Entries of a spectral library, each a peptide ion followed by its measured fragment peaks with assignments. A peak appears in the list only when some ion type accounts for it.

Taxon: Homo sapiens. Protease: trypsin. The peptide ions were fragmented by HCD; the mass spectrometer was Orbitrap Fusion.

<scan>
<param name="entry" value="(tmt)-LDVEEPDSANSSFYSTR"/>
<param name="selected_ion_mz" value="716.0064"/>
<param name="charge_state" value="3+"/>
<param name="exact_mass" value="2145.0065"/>
<mz_values>120.080 136.075 158.092 175.118 185.091 202.082 213.086 230.169 276.167 282.107 300.117 315.259 343.252 363.195 458.280 526.260 529.358 557.348 673.327 686.391 760.359 787.436 815.433 847.393 944.418 961.437 1027.519 1032.471 1096.536 1119.494 1234.523 1331.575</mz_values>
<intensity_values>26 26 11 42 17 9 43 96 7 31 15 11 16 17 68 17 15 49 20 91 26 27 100 30 9 34 12 12 9 15 10 7</intensity_values>
<ion>"immonium F" "immonium Y" "y1-NH3" "y1" "int PD-CO" "int NS" "int PD" "tag ion" "y2" "int PDS-H2O" "int PDS" "a1" "b1" "y3" "b2" "y4" "a3" "b3" "y5" "b4" "y6" "a5" "b5" "y7" "y8-NH3" "y8" "b7" "y9" "b8-H2O" "y10" "y11" "y12"</ion>
</scan>
P(correct): 99%